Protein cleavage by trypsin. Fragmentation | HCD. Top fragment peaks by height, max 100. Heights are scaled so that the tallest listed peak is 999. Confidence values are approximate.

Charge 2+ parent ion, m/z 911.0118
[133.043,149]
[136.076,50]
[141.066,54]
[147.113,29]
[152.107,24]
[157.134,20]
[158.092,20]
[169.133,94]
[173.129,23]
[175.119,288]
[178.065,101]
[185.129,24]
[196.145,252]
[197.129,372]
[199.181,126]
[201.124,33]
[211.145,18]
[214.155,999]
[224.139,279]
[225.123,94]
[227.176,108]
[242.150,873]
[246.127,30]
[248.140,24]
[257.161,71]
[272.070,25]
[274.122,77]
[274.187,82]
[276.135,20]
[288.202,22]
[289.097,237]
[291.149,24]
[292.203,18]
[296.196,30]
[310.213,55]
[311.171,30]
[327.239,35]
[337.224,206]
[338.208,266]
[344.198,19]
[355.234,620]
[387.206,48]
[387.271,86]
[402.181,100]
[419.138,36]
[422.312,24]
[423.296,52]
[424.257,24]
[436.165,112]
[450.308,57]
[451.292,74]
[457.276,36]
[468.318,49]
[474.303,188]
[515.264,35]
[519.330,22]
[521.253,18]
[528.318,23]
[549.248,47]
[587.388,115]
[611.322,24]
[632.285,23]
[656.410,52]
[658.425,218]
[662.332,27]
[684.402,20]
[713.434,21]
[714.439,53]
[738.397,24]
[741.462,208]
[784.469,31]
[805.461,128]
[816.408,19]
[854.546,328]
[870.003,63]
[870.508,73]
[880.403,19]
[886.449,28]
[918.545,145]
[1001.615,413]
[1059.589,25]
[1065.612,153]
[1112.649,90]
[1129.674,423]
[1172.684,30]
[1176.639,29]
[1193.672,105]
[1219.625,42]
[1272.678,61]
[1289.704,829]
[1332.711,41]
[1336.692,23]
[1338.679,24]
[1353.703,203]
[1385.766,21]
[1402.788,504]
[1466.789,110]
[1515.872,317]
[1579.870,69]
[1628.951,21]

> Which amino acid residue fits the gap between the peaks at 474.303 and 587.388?
The residue matching the gap of 113.085 is leucine or isoleucine (L/I), residue mass 113.084.

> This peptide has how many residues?
Its length is 15 residues.

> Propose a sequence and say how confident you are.
QLLLC(cam)QFLM(ox)ALSIVR
Chance of being right: 0.99
Runners-up: none close

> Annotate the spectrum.
133.043 = imm(C(cam)), 157.134 = AL-CO internal, 158.092 = y1-NH3, 173.129 = LS-CO internal, 175.119 = y1, 185.129 = AL internal, 199.181 = LL-CO internal, 201.124 = LS internal, 214.155 = a2, 224.139 = b2-H2O, 225.123 = b2-NH3, 227.176 = LL internal, 242.150 = b2, 246.127 = LC(cam)-CO internal, 248.140 = QF-CO internal, 257.161 = y2-NH3, 274.122 = LC(cam) internal, 274.187 = y2, 276.135 = QF internal, 289.097 = C(cam)Q internal, 327.239 = a3, 337.224 = b3-H2O, 338.208 = b3-NH3, 355.234 = b3, 387.206 = LLC(cam) internal, 387.271 = y3, 402.181 = LC(cam)Q internal, 436.165 = C(cam)QF internal, 450.308 = b4-H2O, 451.292 = b4-NH3, 457.276 = y4-NH3, 468.318 = b4, 474.303 = y4, 515.264 = LLC(cam)Q internal, 549.248 = LC(cam)QF internal, 587.388 = y5, 611.322 = b5-NH3, 658.425 = y6, 738.397 = b6-H2O, 741.462 = y7-CH4SO, 805.461 = y7, 854.546 = y8-CH4SO, 886.449 = b7-NH3, 918.545 = y8, 1001.615 = y9-CH4SO, 1065.612 = y9, 1129.674 = y10-CH4SO, 1176.639 = y10-NH3, 1193.672 = y10, 1289.704 = y11-CH4SO, 1353.703 = y11, 1402.788 = y12-CH4SO, 1466.789 = y12, 1515.872 = y13-CH4SO, 1579.870 = y13, 1628.951 = y14-CH4SO

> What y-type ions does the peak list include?
y1, y2, y3, y4, y5, y6, y7, y8, y9, y10, y11, y12 and y13.

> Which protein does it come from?
Cap-specific mRNA (nucleoside-2'-O-)-methyltransferase 1 (CMTR1, Q8N1G2), residues 382 to 396.

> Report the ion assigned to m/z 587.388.
It is y5 at m/z 587.388: the last 5 residues (LSIVR), charge 1+.